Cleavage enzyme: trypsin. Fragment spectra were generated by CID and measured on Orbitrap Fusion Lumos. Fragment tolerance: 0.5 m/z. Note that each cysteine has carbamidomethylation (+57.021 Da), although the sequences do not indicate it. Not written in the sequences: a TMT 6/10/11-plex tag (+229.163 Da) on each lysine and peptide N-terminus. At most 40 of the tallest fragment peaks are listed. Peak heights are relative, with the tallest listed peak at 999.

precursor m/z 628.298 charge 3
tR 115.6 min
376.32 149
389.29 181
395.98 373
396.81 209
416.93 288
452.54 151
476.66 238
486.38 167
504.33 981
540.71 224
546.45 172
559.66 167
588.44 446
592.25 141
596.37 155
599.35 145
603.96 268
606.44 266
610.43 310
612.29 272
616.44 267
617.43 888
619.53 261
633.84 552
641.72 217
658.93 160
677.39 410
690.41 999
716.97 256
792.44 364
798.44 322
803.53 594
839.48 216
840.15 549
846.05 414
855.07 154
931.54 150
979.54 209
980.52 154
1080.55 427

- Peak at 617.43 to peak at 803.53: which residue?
  The residue mass of tryptophan (W) is 186.08, which matches the gap of 186.10.

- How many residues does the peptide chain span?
  It contains 14 residues.

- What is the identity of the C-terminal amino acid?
  Arginine, i.e. R.

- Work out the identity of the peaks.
  389.29 -> y3 | 504.33 -> y4 | 617.43 -> y5 | 803.53 -> y6 | 931.54 -> y7 | 546.45 -> y8²⁺ | 603.96 -> y9²⁺ | 606.44 -> b4 | 677.39 -> b5 | 792.44 -> b6 | 476.66 -> b7²⁺ | 1080.55 -> b8 | 540.71 -> b8²⁺ | 633.84 -> b9²⁺ | 690.41 -> b10²⁺ | 798.44 -> b12²⁺ | 855.07 -> b13²⁺ | 486.38 -> y4-H2O | 599.35 -> y5-H2O | 846.05 -> b13-H2O²⁺

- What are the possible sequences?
  SDSSADCQWLDTLR, 99%

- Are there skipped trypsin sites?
  No site was missed.

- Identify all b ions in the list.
  b4, b5, b6, b7, b8, b9, b10, b12 and b13.

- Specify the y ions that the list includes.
  y3, y4, y5, y6, y7, y8 and y9.